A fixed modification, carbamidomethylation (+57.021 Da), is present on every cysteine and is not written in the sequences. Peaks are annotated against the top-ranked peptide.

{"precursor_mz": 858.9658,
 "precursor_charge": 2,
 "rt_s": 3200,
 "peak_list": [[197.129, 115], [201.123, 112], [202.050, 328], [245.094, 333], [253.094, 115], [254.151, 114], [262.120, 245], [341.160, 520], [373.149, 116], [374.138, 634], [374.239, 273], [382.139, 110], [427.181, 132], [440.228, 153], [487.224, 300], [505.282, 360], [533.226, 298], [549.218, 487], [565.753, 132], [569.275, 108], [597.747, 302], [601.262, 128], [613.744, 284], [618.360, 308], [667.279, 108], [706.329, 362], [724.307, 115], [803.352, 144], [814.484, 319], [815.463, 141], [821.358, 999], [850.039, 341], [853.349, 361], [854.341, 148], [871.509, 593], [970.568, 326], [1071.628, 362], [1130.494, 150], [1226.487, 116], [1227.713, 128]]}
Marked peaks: 374.239 y4; 505.282 y5 +M; 618.360 y6 +L; 814.484 y8 +PV; 871.509 y9 +G; 970.568 y10 +V; 1071.628 y11 +T; 1227.713 y13 +GV; 201.123 y2-NH3; 254.151 int. VGP
Best hit: VSSSEGVTVGPVLMGVAK [0.90]
Molecular formula: C74H129N19O25S | Theoretical neutral mass: 1715.9128 Da | Precursor error: +2.5 ppm | Share of listed intensity explained: 27% | Bonds covered: 8 of 17 | Observed mass: 1715.917 Da

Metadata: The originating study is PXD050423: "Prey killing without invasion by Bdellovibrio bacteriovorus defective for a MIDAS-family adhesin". Experimental condition: organism: Escherichia coli prey with Bdellovibrio bacteriovorus predator; strain: B. bacteriovorus HD100 Δbd0875 on E. coli S17-1; material: empty bdelloplasts enriched by Percoll gradient; genotype: predator deletion of bd0875 (MIDAS adhesin). For digestion, trypsin was used. Data were collected with HCD fragmentation on Q Exactive.